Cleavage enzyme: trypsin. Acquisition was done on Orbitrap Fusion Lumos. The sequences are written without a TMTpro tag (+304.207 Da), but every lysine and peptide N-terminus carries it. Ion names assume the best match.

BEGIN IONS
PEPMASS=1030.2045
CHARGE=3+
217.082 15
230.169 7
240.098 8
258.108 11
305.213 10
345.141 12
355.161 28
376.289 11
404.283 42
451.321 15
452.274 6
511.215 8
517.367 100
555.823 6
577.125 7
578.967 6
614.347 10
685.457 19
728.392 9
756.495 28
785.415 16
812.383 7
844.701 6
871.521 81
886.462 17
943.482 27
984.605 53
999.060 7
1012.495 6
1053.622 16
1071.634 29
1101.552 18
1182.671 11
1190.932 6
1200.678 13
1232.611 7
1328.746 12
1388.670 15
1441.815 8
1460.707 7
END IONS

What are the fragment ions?
451.321 y1
614.347 y2
728.392 y3
785.415 y4
886.462 y5
943.482 y6
1101.552 y8
1388.670 y11
404.283 b1
517.367 b2
685.457 b4
756.495 b5
871.521 b6
984.605 b7
1071.634 b8
1200.678 b9
1328.746 b10
1441.815 b11
1053.622 b8-H2O
1182.671 b9-H2O
376.289 a1
217.082 SE internal
240.098 EQ-H2O internal
258.108 EQ internal
345.141 SEQ internal
355.161 PAAD internal
305.213 intact tag

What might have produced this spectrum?
VIPAADLSEQISTAGTEASGTGNM[+31.9898]K
Posterior probability: 90%

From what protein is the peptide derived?
Glycogen phosphorylase, muscle form (Pygm, Q9WUB3), residues 657 to 681; number of other genes with the same peptide: 1.

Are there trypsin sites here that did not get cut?
Missed cleavages: none.

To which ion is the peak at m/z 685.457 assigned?
What appears at m/z 685.457 is b4, namely the first 4 residues (VIPA), charge 1+.

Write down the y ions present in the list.
y1, y2, y3, y4, y5, y6, y8 and y11.